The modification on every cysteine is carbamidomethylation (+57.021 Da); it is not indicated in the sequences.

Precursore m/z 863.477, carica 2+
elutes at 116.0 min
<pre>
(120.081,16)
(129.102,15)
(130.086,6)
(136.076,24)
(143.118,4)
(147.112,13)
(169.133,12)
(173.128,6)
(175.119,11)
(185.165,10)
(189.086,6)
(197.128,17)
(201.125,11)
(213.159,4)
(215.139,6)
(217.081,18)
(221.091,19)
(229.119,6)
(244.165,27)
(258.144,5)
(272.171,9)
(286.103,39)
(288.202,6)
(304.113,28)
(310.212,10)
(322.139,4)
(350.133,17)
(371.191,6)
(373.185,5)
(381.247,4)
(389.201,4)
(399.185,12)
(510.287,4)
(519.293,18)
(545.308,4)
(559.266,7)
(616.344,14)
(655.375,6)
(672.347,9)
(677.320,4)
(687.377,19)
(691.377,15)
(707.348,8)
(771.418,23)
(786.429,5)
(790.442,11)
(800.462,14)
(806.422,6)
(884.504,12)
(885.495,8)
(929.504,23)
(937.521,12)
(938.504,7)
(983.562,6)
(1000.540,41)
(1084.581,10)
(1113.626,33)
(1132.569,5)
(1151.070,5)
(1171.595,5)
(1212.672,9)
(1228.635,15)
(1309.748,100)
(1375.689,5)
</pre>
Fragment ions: y1+ +R (175.119), y2+ +I (288.202), y4+ +QE (545.308), y5+ +A (616.344), y6+ +A (687.377), y7+ +L (800.462), y8+ +E (929.504), y9+ +A (1000.540), y10+ +L (1113.626), y12+ +PV (1309.748), y12++ (655.375), b2+ +SE (217.081), b3+ +S (304.113), b3-H2O+ (286.103), b4-H2O+ (399.185), a2+ (189.086), PV-CO internal (169.133), SL-CO internal (173.128), VL-CO internal (185.165), PV internal (197.128), SL internal (201.125), VL internal (213.159), LPV internal (310.212), QEI internal (371.191), PVLA internal (381.247), PVLAE internal (510.287)
Candidate: SESLPVLAELAAQEIR
Confidence: 0.99
Mods: none; Molecular formula: C75H128N20O26; Theoretical neutral mass: 1724.9309 Da; Bonds covered: 12 of 15; Order not shown by the fragments: S1-E2, P5-V6, Q13-E14
Probably mixed in: YGEFGSFFVGNYLPK (2+), giving y1+ (147.112), b2+ (221.091), y2+ (244.165), b3+ (350.133), y6+ (691.377), y7+ (790.442), y9+ (1084.581), y11+ (1228.635)

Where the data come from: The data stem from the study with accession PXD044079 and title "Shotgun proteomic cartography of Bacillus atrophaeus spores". The sample was sourced from Bacillus atrophaeus ATCC 9372. The protease here was trypsin. Instrument used: Q Exactive HF.